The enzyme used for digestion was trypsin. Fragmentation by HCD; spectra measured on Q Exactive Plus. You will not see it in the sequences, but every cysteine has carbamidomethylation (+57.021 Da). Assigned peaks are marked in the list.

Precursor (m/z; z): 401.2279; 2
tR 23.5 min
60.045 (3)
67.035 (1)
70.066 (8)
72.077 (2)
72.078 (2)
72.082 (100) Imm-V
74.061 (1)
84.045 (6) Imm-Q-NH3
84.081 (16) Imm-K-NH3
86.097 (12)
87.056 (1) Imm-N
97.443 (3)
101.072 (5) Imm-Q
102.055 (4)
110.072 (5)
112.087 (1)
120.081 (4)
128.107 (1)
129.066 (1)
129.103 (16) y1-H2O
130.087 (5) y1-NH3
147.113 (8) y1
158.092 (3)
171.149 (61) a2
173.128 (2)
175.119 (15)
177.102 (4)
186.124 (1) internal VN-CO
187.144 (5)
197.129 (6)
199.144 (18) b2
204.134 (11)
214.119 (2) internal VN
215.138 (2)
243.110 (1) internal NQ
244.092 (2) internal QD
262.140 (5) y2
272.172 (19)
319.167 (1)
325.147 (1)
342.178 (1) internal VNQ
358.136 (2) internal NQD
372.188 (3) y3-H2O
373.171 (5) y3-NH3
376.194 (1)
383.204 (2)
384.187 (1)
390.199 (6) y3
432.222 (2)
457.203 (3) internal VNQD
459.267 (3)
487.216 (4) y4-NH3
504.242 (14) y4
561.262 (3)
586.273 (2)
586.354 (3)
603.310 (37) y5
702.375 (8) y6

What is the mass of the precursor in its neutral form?
Result 800.441 Da; calc: (m/z − 1.00728) × 2.

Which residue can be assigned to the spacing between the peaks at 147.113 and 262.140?
The two peaks differ by 115.027; this matches aspartate (D), residue mass 115.027.

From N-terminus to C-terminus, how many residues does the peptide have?
7 amino acid residues.

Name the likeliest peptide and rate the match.
- VVVNQDK | 0.99

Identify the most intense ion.
The peak at m/z 72.082 comes from Imm-V, that is, the immonium ion of valine.

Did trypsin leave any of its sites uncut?
Missed sites: 0.

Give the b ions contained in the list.
b2.